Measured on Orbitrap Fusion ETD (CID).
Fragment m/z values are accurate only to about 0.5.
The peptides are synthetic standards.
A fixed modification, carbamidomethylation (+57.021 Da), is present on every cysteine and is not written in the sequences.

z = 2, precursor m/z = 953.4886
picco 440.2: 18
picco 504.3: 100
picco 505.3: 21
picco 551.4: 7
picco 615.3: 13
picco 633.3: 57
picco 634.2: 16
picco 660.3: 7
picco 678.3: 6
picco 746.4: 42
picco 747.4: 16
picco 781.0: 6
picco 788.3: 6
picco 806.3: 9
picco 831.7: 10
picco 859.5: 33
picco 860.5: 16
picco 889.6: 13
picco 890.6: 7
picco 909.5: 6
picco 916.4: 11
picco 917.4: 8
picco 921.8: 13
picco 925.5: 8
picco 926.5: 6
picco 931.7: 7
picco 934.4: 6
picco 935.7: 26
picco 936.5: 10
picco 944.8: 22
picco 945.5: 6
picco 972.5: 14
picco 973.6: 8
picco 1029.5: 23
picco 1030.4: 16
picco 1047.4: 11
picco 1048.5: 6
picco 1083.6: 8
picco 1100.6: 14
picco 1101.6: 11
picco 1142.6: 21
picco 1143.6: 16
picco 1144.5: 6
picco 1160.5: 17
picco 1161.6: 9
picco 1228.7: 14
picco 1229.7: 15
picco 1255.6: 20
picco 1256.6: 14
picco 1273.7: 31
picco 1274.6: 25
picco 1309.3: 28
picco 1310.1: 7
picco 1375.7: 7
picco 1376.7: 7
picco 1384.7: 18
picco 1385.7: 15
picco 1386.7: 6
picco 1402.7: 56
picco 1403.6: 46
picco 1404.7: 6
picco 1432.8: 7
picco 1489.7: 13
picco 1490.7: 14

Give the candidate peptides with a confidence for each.
EDTAGGFQQLLLEPM[+15.9949]LK (near certain, 99%)

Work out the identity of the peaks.
504.3: y4, 633.3: y5, 1402.7: b13, 1403.6: b13 13C, 746.4: y6, 859.5: y7, 1273.7: b12, 1274.6: b12 13C, 1029.5: b10-H2O, 944.8: p-H2O++, 1142.6: b11-H2O, 505.3: y4 13C, 1255.6: b12-H2O, 1384.7: b13-H2O, 1160.5: b11, 860.5: y7 13C, 747.4: y6 13C, 634.2: y5 13C, 972.5: y8, 1490.7: y13 13C, 1228.7: y10, 1100.6: y9, 615.3: y5-H2O, 1489.7: y13, 1047.4: b10, 916.4: b9-H2O, 1101.6: y9 13C, 831.7: y15++, 1161.6: b11 13C, 806.3: b8, 1083.6: y9-NH3, 973.6: y8 13C, 660.3: b7-H2O, 1432.8: y12, 1375.7: y11, 1376.7: y11 13C, 1048.5: b10 13C, 678.3: b7, 781.0: y14++, 788.3: b8-H2O, 934.4: b9

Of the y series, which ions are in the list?
y4, y5, y6, y7, y8, y9, y10, y11, y12, y13, y14 and y15.

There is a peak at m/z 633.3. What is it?
m/z 633.3, ion y5, the last 5 residues (EPMLK), charge 1+.

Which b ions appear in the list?
b7, b8, b9, b10, b11, b12 and b13.

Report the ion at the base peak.
The peak at m/z 504.3 is y4: the last 4 residues (PMLK), charge 1+.